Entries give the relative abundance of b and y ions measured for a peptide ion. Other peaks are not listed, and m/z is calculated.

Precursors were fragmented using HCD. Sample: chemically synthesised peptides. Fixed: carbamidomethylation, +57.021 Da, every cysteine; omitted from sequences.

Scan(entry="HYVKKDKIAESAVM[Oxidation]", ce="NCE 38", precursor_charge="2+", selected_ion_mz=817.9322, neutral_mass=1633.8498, ms2={166.05: (699, "y1"), 265.12: (350, "y2"), 301.13: (999, "b2"), 336.16: (50, "y3"), 400.20: (270, "b3"), 542.32: (70, "b9++"), 606.84: (110, "b10++"), 650.36: (110, "b11++"), 656.39: (60, "b5"), 685.88: (360, "b12++"), 735.41: (100, "b13++"), 771.41: (80, "b6"), 864.45: (60, "y8"), 1012.59: (80, "b8"), 1212.67: (60, "b10")})

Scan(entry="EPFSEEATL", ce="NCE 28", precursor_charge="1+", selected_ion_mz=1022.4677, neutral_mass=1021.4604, ms2={132.10: (15, "y1"), 227.10: (89, "b2"), 233.15: (149, "y2"), 374.17: (164, "b3"), 433.23: (89, "y4"), 461.20: (403, "b4"), 590.25: (656, "b5"), 649.30: (89, "y6"), 719.29: (805, "b6"), 790.33: (999, "b7"), 891.37: (537, "b8"), 893.43: (89, "y8")})

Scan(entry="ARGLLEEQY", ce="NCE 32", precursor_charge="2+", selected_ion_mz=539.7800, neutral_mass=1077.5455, ms2={182.08: (470, "y1"), 228.15: (30, "b2"), 285.17: (20, "b3"), 310.14: (70, "y2"), 320.69: (30, "b6++"), 385.21: (50, "b7++"), 398.25: (140, "b4"), 511.34: (579, "b5"), 640.38: (999, "b6"), 769.42: (869, "b7"), 897.48: (440, "b8")})

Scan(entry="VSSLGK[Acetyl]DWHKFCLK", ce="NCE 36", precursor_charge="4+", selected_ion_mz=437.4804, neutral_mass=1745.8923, ms2={147.11: (509, "y1"), 187.11: (260, "b2"), 260.20: (390, "y2"), 416.73: (300, "y6++"), 420.23: (480, "y3"), 509.77: (220, "y7++"), 567.30: (999, "y4"), 652.33: (230, "y9++"), 680.85: (919, "y10++"), 695.39: (719, "y5"), 737.39: (160, "y11++"), 832.45: (500, "y6"), 1018.53: (170, "y7"), 1133.56: (250, "y8"), 1303.66: (20, "y9"), 1360.68: (20, "y10")})

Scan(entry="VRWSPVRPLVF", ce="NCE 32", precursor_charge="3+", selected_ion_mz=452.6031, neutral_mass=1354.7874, ms2={166.09: (736, "y1"), 256.18: (44, "b2"), 265.15: (33, "y2"), 441.26: (285, "b7++"), 442.26: (22, "b3"), 489.79: (154, "b8++"), 529.29: (77, "b4"), 546.33: (999, "b9++"), 595.86: (450, "b10++"), 631.39: (22, "y5"), 725.41: (55, "b6"), 827.51: (11, "y7"), 1091.65: (44, "b9")})

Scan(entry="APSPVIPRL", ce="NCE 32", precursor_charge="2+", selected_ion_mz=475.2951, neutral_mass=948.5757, ms2={132.10: (360, "y1"), 169.10: (300, "b2"), 256.13: (160, "b3"), 347.73: (739, "y6++"), 385.26: (320, "y3"), 391.25: (60, "y7++"), 439.78: (80, "y8++"), 498.34: (420, "y4"), 597.41: (340, "y5"), 662.39: (30, "b7"), 694.46: (999, "y6"), 781.49: (869, "y7"), 878.55: (40, "y8")})

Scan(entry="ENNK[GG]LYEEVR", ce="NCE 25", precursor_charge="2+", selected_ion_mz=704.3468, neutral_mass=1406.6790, ms2={175.12: (60, "y1"), 244.09: (10, "b2"), 274.19: (80, "y2"), 357.18: (10, "b5++"), 358.14: (10, "b3"), 403.23: (80, "y3"), 525.78: (20, "y7++"), 532.27: (130, "y4"), 582.80: (90, "y8++"), 600.27: (30, "b4"), 639.83: (30, "y9++"), 695.34: (999, "y5"), 713.36: (20, "b5"), 808.42: (240, "y6"), 876.42: (20, "b6"), 1005.46: (10, "b7"), 1050.56: (40, "y7"), 1134.51: (10, "b8"), 1164.60: (30, "y8"), 1233.57: (10, "b9")})